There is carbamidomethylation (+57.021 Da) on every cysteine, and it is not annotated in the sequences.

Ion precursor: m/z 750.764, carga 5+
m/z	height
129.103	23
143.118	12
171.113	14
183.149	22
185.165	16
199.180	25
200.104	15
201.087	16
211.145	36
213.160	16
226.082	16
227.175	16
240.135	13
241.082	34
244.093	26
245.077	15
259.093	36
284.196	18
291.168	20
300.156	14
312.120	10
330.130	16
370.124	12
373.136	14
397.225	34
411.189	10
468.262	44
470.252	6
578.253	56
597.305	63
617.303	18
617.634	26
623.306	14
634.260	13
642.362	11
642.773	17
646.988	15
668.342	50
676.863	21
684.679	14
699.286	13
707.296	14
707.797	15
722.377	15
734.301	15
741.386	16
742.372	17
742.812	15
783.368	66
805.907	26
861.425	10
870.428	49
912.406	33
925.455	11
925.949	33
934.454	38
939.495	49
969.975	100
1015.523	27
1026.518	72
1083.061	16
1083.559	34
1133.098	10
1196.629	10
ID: (ac)-VAWAEADENEEEAVILAQEEEGVEKPAETHLSGK 0.90
Formula: C161H249N41O62 | Intensity explained: 43% | Backbone bonds with an ion: 12 of 33 | Order taken from the database: V1-V14, G22-V23, E24-K25, P26-E28, T29-L31, S32-K34
Matched peaks:
y1-H2O+ 129.103
int(AVI) 284.196
y3+ 291.168
int(EAV) 300.156
int(EEA-H2O) 312.120
int(EEA) 330.130
int(ENE) 373.136
y9++ 470.252
y17+++ 623.306
y6+ 642.362
y18+++ 646.988
y13++ 676.863
y19+++ 684.679
y20+++ 722.377
y14++ 741.386
y15++ 805.907
y16-H2O++ 861.425
y16++ 870.428
y17-H2O++ 925.455
y17-NH3++ 925.949
y17++ 934.454
y9+ 939.495
y18++ 969.975
y19++ 1026.518
y20++ 1083.061
y20++ isotope 1083.559
y11+ 1196.629

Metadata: Source organism: Homo sapiens. Digestion enzyme: trypsin. Fragmentation technique: HCD.